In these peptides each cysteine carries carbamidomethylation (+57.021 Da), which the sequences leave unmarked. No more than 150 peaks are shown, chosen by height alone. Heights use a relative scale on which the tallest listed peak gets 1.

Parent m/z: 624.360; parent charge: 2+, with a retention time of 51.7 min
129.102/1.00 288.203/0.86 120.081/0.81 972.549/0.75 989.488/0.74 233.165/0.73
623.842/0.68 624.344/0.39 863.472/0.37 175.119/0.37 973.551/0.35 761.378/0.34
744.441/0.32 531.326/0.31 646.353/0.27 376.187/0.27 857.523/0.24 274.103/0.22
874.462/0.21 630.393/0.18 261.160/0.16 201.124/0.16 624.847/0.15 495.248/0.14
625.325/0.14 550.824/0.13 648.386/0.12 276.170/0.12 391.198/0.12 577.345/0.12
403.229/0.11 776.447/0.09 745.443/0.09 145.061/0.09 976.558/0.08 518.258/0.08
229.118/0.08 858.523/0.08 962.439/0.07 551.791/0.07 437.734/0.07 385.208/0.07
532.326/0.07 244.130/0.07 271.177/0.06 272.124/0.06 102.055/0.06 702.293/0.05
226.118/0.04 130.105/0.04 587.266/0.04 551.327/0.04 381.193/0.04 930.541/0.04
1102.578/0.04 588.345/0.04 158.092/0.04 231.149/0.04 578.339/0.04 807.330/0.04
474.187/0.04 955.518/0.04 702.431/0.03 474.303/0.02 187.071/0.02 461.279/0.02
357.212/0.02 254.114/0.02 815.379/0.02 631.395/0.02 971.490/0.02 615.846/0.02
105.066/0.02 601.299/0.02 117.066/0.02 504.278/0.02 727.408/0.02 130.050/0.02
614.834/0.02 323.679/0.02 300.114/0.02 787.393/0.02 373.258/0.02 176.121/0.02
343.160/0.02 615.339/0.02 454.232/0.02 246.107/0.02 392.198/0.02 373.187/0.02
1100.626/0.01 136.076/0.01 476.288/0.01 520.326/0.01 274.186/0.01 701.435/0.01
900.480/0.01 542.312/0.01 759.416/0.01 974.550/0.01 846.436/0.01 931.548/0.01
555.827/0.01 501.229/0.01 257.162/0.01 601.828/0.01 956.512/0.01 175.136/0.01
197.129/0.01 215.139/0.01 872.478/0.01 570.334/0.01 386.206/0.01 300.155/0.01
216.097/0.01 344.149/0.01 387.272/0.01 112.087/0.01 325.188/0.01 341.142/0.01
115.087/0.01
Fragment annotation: y1 175.119, y2 288.203, y3 387.272, y4 474.303, y5 531.326, y6 630.393, y7 744.441, y8 857.523, y9 972.549, y10²⁺ 550.824, b2 276.170, b3 391.198, b4 504.278, y1-NH3 158.092, y2-NH3 271.177, y5-H2O²⁺ 257.162, y7-NH3 727.408, y9-NH3 955.518, y10-NH3²⁺ 542.312, b3-H2O 373.187, b5-NH3 601.299, a4 476.288, precursor-NH3²⁺ 615.846, internal VGS-H2O 226.118, internal VGS 244.130, internal DLN 343.160, internal KDL 357.212, R-NH3 immonium 112.087, F immonium 120.081, y1 isotope 176.121, b3 isotope 392.198, y5 isotope 532.326, y10²⁺ isotope 551.327, y6 isotope 631.395, y7 isotope 745.443, y8 isotope 858.523, y9 isotope 973.551, y9 2nd isotope 974.550
Candidates, best first:
1. FKDLNVGSVIR - 0.99
Mods: none
Molecular formula: C56H94N16O16
Calculated monoisotopic mass: 1246.7034 Da
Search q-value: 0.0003
Protein: Sushi, von Willebrand factor type A, EGF and pentraxin domain-containing protein 1 (DPMN_082738, A0A9D3Y9T2)
Probable co-eluting peptide: FIDIDKDDLR (2+, m/z 625.33): b2 261.160, b3 376.187, y3 403.229, y4 518.258, y5 646.353, y6 761.378, y7 874.462, y8 989.488, y9 1102.578

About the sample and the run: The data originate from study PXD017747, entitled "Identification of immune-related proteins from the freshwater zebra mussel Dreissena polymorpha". The biological material was derived from Dreissena polymorpha. Digestion was done with trypsin. Analysis was carried out on Q Exactive HF.